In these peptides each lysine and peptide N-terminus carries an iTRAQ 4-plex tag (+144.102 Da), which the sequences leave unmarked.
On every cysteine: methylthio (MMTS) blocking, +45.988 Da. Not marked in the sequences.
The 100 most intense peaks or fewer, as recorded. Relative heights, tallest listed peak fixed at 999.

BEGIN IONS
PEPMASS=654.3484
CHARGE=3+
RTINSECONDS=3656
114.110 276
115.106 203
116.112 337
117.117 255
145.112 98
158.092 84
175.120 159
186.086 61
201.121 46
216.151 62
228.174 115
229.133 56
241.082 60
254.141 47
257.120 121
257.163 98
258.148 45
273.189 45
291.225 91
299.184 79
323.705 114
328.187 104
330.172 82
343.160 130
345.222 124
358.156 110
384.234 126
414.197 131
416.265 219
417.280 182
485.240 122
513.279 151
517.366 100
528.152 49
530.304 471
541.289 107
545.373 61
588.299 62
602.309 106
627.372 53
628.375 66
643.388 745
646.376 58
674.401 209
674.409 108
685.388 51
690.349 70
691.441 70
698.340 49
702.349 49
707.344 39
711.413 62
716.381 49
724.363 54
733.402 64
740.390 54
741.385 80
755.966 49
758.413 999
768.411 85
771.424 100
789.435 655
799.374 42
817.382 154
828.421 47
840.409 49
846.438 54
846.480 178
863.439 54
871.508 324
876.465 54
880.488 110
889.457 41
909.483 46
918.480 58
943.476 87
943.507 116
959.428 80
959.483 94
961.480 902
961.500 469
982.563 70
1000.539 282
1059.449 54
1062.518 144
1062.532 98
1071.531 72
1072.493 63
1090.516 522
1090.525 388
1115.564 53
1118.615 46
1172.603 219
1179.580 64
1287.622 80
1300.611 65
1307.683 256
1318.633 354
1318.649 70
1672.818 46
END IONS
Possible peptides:
1. KQEDGDEIDLNAAVR (0.98)
Mods: only the fixed ones; Calculated monoisotopic mass: 1960.0105 Da; Mass error: +6.5 ppm; Cleavages seen: 12 of 14; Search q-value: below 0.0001; Precursor neutral mass: 1960.023 Da; Residues whose order the peaks leave open: K1-Q2, A13-V14
Identified fragments:
175.120	y1
345.222	y3
416.265	y4
530.304	y5
643.388	y6
758.413	y7
871.508	y8
1000.539	y9
1115.564	y10
1172.603	y11
1287.622	y12
545.373	b2
273.189	b2^2
674.409	b3
789.435	b4
961.480	b6
1090.525	b7
602.309	b8^2
1318.633	b9
158.092	y1-NH3
257.163	y2-NH3
513.279	y5-NH3
741.385	y7-NH3
771.424	b4-H2O
943.476	b6-H2O
1300.611	b9-H2O
517.366	a2
1062.532	a7
186.086	internal NA
343.160	internal DLN
414.197	internal DLNA
114.110	tag reporter
115.106	tag reporter
116.112	tag reporter
117.117	tag reporter

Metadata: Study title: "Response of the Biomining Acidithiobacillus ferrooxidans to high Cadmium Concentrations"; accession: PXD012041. Organism: Acidithiobacillus ferrooxidans ATCC 53993. Recorded for this sample: strain: ATCC 53993; material: cells; itraq mix: control (114), adapted to 100 mM CdSO4 (115), 60 min shock in 75 mM CdSO4 (116). Peptides were generated by digestion with trypsin. What were the spectra measured on? TripleTOF 5600.